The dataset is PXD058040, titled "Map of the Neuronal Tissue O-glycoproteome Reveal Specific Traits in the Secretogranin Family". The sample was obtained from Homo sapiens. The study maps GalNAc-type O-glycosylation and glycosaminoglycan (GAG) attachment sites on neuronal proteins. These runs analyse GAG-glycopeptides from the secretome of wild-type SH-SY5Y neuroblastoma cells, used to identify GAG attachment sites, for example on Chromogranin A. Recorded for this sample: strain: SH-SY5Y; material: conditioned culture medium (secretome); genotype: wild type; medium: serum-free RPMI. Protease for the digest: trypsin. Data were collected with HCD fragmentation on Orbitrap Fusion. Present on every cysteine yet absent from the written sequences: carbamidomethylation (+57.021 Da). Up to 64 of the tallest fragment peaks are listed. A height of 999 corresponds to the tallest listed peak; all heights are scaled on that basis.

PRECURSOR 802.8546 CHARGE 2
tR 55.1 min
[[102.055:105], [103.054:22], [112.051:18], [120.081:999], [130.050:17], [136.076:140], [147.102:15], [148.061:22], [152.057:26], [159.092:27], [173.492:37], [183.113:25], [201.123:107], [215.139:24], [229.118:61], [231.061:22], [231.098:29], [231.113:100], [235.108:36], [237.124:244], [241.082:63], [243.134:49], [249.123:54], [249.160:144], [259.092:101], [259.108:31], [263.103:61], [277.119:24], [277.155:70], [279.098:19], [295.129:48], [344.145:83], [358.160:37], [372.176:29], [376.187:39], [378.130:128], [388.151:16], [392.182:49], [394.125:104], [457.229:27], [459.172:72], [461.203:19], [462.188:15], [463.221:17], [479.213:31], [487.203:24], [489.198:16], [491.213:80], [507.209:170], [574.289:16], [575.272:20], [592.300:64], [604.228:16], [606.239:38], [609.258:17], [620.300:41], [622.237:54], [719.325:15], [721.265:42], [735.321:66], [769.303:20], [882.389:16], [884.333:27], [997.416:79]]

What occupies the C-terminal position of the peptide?
A (alanine).

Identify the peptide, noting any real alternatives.
LYDDIDFDIEEFA (confidence 99%)

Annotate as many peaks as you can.
- imm E, 102.055
- imm F, 120.081
- imm Y, 136.076
- internal DI-CO, 201.123
- internal IE-CO, 215.139
- internal DI, 229.118
- internal DD, 231.061
- internal EE-CO, 231.098
- internal DF-CO, 235.108
- y(2), 237.124
- internal EE-H2O, 241.082
- internal IE, 243.134
- internal EF-CO, 249.123
- a(2), 249.160
- internal EE, 259.092
- internal EF-H2O, 259.108
- internal DF, 263.103
- internal EF, 277.119
- b(2), 277.155
- internal YD, 279.098
- internal DDI, 344.145
- internal DIE, 358.160
- internal IEE, 372.176
- internal IDF, 376.187
- internal DFD, 378.130
- b(3), 392.182
- internal YDD, 394.125
- internal DDID, 459.172
- a(4), 479.213
- internal DIEE, 487.203
- b(4)-H2O, 489.198
- internal DIDF, 491.213
- b(4), 507.209
- b(6), 735.321
- b(7), 882.389
- b(8), 997.416